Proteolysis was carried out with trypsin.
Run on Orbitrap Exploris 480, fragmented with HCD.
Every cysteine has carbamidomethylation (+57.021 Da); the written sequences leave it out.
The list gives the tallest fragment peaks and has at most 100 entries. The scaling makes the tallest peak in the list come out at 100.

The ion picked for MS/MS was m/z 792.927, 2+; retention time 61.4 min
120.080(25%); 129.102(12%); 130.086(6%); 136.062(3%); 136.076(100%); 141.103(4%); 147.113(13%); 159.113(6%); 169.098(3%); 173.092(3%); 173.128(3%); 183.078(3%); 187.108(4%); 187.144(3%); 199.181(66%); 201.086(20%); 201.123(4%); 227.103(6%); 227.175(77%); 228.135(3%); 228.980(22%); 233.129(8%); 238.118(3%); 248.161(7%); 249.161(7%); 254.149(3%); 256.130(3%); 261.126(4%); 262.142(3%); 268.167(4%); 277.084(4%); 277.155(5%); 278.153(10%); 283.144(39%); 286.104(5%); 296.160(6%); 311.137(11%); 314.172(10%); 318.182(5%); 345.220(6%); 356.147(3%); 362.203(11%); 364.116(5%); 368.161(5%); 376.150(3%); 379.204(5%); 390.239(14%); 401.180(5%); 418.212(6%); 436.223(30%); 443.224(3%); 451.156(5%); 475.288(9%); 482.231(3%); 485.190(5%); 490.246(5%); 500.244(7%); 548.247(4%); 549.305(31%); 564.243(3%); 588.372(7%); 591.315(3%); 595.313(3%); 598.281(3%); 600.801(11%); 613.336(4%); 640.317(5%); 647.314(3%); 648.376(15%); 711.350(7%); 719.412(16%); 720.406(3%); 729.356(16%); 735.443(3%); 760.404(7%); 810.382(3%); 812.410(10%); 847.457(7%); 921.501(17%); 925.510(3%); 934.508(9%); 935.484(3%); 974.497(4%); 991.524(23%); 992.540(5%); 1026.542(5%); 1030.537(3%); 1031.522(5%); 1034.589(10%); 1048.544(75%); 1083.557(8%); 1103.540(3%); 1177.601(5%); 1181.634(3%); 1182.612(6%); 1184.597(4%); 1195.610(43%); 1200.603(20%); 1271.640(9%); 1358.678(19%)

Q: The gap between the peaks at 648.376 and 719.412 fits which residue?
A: Spacing 71.036 -> alanine (A), residue mass 71.037.

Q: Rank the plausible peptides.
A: LLYFGGSQAVIGTMK - 99%

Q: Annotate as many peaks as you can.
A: 120.08: imm. F | 129.10: y1-H2O | 130.09: y1-NH3 | 136.08: imm. Y | 147.11: y1 | 199.18: a2 | 227.18: b2 | 249.16: LY-CO internal | 261.13: y2-NH3 | 277.16: LY internal | 278.15: y2 | 283.14: YF-CO internal | 311.14: YF internal | 368.16: YFG internal | 379.20: y3 | 390.24: b3 | 418.21: y4-H2O | 436.22: y4 | 549.31: y5 | 648.38: y6 | 719.41: y7 | 934.51: y9 | 974.50: y10-NH3 | 991.52: y10 | 1030.54: y11-H2O | 1031.52: y11-NH3 | 1048.54: y11 | 1177.60: y12-H2O | 1195.61: y12 | 1358.68: y13

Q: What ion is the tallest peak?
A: The signal at m/z 136.076 corresponds to imm. Y, namely the immonium ion of tyrosine.

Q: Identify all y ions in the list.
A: y1, y2, y3, y4, y5, y6, y7, y9, y10, y11, y12 and y13.